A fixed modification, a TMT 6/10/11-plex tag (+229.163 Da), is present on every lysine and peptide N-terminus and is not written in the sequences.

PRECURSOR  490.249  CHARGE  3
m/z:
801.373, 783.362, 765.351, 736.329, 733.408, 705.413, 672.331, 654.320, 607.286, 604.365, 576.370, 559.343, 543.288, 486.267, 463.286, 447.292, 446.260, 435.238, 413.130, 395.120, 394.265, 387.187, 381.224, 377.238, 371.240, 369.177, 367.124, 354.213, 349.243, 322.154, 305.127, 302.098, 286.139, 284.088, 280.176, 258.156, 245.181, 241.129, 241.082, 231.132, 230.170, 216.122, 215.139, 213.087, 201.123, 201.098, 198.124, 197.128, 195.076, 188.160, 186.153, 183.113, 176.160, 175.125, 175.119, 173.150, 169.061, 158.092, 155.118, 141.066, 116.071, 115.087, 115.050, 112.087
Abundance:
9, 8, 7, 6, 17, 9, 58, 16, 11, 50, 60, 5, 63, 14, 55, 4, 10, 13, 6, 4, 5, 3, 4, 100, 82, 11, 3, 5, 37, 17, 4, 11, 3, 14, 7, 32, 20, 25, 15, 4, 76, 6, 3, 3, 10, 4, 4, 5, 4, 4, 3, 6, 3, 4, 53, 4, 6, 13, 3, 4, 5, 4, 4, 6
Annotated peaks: 175.12 (y1 +R), 322.15 (y2 +M[Oxidation]), 435.24 (y3 +I), 607.29 (y5 +GD), 736.33 (y6 +E), 377.24 (b1 +F), 604.37 (b3 +NL), 733.41 (b4 +E), 158.09 (y1-NH3), 258.16 (y2-CH4SO), 305.13 (y2-NH3), 371.24 (y3-CH4SO), 486.27 (y4-CH4SO), 543.29 (y5-CH4SO), 672.33 (y6-CH4SO), 801.37 (y7-CH4SO), 349.24 (a1), 463.29 (a2), 576.37 (a3), 705.41 (a4), 284.09 (internal EGD-H2O), 286.14 (internal GDI), 302.10 (internal EGD), 112.09 (imm R-NH3), 230.17 (intact tag)
Best match: FNLEEGDIM[Oxidation]R
Probability correct: 99%
Calculated mass: 1467.7231 Da
Intensity explained: 76%
Bonds covered: 7 of 9
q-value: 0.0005
Protein match: p54 protein (p54, O49927)
Protein's organism: Pisum sativum
Residues whose order the peaks leave open: N2-L3, G6-D7

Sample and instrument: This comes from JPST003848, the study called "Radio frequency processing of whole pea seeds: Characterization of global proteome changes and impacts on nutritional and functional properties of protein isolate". The analysed material came from Lathyrus oleraceus subsp. oleraceus. Conditions of this sample: material: seed protein isolate. Digest: trypsin. Fragment spectra were generated by HCD and measured on Q Exactive.